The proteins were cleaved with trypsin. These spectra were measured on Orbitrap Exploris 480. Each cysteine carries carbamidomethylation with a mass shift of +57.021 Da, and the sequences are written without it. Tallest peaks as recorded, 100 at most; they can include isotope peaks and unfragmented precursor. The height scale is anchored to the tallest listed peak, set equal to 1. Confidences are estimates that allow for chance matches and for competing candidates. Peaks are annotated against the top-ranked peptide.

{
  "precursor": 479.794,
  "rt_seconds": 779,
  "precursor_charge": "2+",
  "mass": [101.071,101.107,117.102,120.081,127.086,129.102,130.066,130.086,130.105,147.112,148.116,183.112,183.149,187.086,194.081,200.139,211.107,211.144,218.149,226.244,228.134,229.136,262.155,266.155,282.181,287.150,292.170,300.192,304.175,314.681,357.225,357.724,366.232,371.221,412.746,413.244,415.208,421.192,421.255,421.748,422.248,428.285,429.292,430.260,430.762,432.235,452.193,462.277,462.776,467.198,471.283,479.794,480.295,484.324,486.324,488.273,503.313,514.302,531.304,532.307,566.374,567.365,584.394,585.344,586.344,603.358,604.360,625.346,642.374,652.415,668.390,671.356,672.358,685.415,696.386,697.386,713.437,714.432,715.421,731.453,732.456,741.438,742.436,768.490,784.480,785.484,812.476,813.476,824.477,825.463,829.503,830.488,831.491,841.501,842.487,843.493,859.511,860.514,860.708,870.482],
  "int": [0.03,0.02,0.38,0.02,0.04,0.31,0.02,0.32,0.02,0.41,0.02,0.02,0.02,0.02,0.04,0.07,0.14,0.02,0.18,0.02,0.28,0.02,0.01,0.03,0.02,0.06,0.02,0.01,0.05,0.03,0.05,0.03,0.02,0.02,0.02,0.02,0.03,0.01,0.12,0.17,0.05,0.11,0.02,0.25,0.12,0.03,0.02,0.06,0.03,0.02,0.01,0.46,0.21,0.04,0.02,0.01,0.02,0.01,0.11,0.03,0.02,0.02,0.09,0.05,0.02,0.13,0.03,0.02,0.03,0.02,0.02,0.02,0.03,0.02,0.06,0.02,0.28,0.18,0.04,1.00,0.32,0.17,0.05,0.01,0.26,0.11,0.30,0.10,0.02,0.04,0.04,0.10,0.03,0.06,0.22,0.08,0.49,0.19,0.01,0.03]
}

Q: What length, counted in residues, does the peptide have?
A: Its length is 8 residues.

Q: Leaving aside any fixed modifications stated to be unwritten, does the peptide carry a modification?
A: No, none to report.

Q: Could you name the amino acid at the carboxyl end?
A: It is lysine (K).

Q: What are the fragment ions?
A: 101.071 = immonium Q, 101.107 = immonium K, 120.081 = immonium F, 129.102 = y1-H2O, 130.086 = y1-NH3, 130.105 = y1-H2O+i, 147.112 = y1, 148.116 = y1+i, 183.149 = int PL-CO, 200.139 = a2, 211.107 = b2-NH3, 211.144 = int PL, 218.149 = y2, 228.134 = b2, 229.136 = b2+i, 266.155 = b4²⁺, 282.181 = int PLA, 304.175 = int FR, 314.681 = b5²⁺, 366.232 = y6²⁺, 371.221 = b6²⁺, 421.748 = y7-NH3²⁺, 422.248 = y7-NH3²⁺+i, 428.285 = y4, 429.292 = y4+i, 430.260 = y7²⁺, 430.762 = y7²⁺+i, 432.235 = int QFR, 471.283 = prec-NH3²⁺, 479.794 = prec²⁺, 480.295 = prec²⁺+i, 531.304 = b4, 532.307 = b4+i, 567.365 = y5-NH3, 714.432 = y6-NH3, 731.453 = y6, 732.456 = y6+i, 741.438 = b6, 742.436 = b6+i, 784.480 = a7, 785.484 = a7+i, 812.476 = b7, 813.476 = b7+i, 842.487 = y7-NH3, 843.493 = y7-NH3+i, 859.511 = y7, 860.514 = y7+i

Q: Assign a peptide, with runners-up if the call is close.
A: VQFRPLAK
Estimated confidence: almost certain, 99%

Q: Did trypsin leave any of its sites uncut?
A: None.